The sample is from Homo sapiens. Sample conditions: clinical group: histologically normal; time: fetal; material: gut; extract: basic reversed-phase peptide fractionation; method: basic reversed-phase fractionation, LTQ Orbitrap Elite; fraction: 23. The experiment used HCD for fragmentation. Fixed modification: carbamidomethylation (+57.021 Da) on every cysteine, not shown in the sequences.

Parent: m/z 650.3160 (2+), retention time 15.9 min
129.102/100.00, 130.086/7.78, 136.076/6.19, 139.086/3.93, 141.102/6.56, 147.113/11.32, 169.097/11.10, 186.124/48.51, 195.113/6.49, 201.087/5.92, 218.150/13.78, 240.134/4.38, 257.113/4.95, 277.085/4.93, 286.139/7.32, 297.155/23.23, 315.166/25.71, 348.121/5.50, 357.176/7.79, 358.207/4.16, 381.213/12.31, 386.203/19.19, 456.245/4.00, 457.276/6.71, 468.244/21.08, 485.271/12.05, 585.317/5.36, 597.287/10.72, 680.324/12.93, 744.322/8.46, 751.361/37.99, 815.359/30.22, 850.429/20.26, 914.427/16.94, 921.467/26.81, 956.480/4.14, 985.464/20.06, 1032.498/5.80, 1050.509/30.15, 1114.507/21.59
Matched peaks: 129.10 y1-H2O | 186.12 b2 | 751.36 y7-CH4SO | 815.36 y7 | 1050.51 y10-CH4SO | 921.47 y9-CH4SO | 315.17 b3 | 297.16 b3-H2O | 1114.51 y10 | 468.24 y4 | 850.43 y8-CH4SO | 985.46 y9 | 386.20 b4 | 914.43 y8 | 218.15 y2 | 680.32 y6-CH4SO | 381.21 y3 | 485.27 b5 | 147.11 y1 | 169.10 b2-NH3 | 597.29 y5 | 744.32 y6 | 130.09 y1-NH3 | 457.28 a5 | 136.08 imm. Y | 201.09 EA internal | 348.12 AM(+15.99)E internal | 277.09 M(+15.99)E internal | 358.21 a4
Proposed peptide: GKEAVAM(+15.99)ESYAK
Match probability: 99%
PTMs: oxidation on M7 | Formula: C55H90N14O20S | Cleavages seen: 10 of 11 | From protein: T-complex protein 1 subunit beta (CCT2, P78371) | Location: 430-441